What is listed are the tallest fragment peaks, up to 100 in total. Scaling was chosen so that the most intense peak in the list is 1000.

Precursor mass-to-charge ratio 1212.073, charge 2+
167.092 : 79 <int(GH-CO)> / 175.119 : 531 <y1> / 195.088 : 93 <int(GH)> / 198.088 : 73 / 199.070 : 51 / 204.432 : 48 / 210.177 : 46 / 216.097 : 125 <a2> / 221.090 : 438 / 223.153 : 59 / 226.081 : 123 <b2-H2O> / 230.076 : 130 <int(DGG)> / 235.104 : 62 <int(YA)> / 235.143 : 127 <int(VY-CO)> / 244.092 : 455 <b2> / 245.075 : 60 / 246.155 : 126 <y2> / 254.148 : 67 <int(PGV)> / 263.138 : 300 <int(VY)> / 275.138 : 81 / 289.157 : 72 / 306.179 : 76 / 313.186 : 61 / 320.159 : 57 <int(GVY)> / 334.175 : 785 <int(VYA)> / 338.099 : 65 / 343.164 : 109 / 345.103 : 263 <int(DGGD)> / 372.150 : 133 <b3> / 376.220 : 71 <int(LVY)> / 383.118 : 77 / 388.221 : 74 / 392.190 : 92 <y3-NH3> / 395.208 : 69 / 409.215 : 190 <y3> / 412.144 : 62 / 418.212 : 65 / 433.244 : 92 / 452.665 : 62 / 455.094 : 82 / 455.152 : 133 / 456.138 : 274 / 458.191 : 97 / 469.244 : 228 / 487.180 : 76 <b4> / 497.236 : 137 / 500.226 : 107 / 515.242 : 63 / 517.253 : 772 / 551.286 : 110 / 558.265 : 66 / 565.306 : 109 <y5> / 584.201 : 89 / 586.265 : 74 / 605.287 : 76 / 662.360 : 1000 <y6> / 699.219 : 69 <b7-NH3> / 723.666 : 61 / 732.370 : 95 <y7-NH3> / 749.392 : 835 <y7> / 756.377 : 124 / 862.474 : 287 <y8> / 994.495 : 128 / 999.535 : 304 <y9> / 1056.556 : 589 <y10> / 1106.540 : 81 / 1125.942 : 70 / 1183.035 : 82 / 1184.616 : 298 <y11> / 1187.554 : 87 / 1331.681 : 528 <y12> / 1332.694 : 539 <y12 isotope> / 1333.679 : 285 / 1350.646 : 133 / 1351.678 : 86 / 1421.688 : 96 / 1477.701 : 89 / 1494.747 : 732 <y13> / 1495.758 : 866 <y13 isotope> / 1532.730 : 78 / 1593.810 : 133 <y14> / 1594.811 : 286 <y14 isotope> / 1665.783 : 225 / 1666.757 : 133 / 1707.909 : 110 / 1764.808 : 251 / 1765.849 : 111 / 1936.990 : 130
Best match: NEQDGGDLVYFQGHISPGVYAR at M+1
Probability correct: 0.90
Not ruled out: none found
Share of listed intensity explained: 62%; Bond coverage: 16 of 21; Precursor neutral mass: 2422.131 Da (M+1 peak); Order not fixed by the main ion series: N1-E2, G5-L8, G18-V19

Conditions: For digestion, trypsin was used. Which fragmentation method? HCD.